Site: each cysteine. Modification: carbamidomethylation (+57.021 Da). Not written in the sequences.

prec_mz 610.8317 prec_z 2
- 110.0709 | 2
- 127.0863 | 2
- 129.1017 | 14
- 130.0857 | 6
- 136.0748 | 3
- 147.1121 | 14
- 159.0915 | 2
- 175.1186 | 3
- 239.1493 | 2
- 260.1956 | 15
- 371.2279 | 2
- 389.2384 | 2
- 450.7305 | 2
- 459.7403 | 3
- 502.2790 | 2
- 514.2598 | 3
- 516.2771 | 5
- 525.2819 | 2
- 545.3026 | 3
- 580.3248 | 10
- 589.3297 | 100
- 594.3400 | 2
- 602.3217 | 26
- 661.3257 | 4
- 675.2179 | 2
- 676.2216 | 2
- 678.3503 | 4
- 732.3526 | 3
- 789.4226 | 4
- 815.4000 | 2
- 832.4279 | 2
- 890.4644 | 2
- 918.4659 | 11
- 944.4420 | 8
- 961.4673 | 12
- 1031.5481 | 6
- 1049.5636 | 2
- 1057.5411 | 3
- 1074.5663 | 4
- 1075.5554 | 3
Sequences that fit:
  VREEFK[Carbamyl]ELK (probable)
Mods: carbamylation on K6; Molecular formula: C54H89N15O17; Calculated mass: 1219.6561 Da; Mass error: -5.9 ppm; Intensity explained: 37%; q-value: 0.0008; Neutral mass: 1219.649 Da
Fragment matches:
ion	m/z
y1-H2O	129.1017
y1-NH3	130.0857
y1	147.1121
b2-NH3	239.1493
y2	260.1956
y3-H2O	371.2279
y3	389.2384
b4	514.2598
precursor-NH3²⁺	602.3217
b5	661.3257
b6-NH3	815.4000
b6	832.4279
b7-NH3	944.4420
b7	961.4673

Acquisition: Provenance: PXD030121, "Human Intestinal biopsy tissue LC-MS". Organism of origin: Homo sapiens. Experimental condition: material: colon biopsy tissue; clinical group: severe ulcerative colitis; treatment: none (no infliximab history). Digestion of the proteins employed trypsin. Instrument used: Orbitrap Exploris 480. Fragmentation used: HCD.